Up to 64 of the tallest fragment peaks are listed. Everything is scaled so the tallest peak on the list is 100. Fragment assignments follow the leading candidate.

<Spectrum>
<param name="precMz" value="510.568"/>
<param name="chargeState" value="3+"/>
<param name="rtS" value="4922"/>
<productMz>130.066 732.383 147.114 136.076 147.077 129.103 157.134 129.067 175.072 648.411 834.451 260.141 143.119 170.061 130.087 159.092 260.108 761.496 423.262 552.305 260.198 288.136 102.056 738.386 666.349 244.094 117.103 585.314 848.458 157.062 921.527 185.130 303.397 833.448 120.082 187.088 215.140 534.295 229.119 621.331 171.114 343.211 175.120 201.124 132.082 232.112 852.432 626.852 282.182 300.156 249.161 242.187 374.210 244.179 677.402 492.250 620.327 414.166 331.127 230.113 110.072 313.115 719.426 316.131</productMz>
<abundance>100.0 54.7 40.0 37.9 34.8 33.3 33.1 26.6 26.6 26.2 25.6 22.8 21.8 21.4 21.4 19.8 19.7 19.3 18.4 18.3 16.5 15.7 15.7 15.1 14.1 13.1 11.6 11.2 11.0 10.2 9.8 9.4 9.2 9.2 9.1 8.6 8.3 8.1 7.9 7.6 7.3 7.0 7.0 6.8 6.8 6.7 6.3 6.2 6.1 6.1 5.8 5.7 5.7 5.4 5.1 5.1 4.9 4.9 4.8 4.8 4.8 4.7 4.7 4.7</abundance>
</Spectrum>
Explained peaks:
- y1, 147.114
- y2, 260.198
- y3, 423.262
- y4, 552.305
- y5, 738.386
- y6, 852.432
- b2, 175.072
- y1-H2O, 129.103
- y1-NH3, 130.087
- y2-H2O, 242.187
- y4-H2O, 534.295
- b2-H2O, 157.062
- b3-H2O, 244.094
- b4-H2O, 331.127
- a2, 147.077
- imm(E), 102.056
- imm(Y), 136.076
- imm(W), 159.092
Possible sequences:
  SSSSTNNNWEYIK	99%
PTMs: none; Chemical formula: C65H96N18O25; Monoisotopic mass: 1528.6794 Da; Intensity explained: 35%; Cleavages seen: 7 of 12; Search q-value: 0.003; Protein: Probable enoyl-CoA hydratase, mitochondrial (Echs1, Q7JR58); Position in protein: 30-42; Protein's organism: Drosophila melanogaster; Precursor neutral mass: 1528.682 Da; Termini: one end was not made by the enzyme; Stretches of unproven order: S3-N7

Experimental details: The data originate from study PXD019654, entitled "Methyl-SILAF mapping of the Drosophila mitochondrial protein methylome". The sample analysed here came from Drosophila melanogaster. Proteins were cut into peptides with trypsin. Method used for fragmentation: HCD.